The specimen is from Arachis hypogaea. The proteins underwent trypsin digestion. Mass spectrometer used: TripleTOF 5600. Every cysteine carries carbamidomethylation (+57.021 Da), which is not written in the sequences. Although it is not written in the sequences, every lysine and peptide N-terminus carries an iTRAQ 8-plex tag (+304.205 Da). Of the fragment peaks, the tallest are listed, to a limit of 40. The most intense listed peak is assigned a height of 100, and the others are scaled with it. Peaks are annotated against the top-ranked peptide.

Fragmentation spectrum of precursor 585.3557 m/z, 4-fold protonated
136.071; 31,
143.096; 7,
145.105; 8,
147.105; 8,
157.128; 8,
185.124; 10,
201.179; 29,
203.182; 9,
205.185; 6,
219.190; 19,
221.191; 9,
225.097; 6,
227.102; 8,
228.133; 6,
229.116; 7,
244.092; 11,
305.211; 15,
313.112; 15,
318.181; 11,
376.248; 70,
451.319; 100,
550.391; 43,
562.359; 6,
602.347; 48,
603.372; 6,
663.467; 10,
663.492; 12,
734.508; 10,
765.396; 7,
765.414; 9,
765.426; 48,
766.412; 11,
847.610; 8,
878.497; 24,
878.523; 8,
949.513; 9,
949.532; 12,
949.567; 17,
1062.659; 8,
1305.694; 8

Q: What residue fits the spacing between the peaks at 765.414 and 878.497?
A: It works out to 113.083, which fits leucine or isoleucine (L/I) (residue mass 113.084).

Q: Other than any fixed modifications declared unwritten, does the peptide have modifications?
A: No, nothing to report.

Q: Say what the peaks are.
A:
- y1 +K, 451.32
- y2 +V, 550.39
- y3 +L, 663.47
- y4 +A, 734.51
- b1 +A, 376.25
- b3 +PE, 602.35
- b4 +Y, 765.41
- b5 +L, 878.50
- b6 +A, 949.53
- b9 +LNE, 1305.69
- internal-PE, 227.10
- internal-LN, 228.13
- internal-NE, 244.09
- intact tag, 305.21

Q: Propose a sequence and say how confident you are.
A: APEYLALNESVIALVK, probability 0.99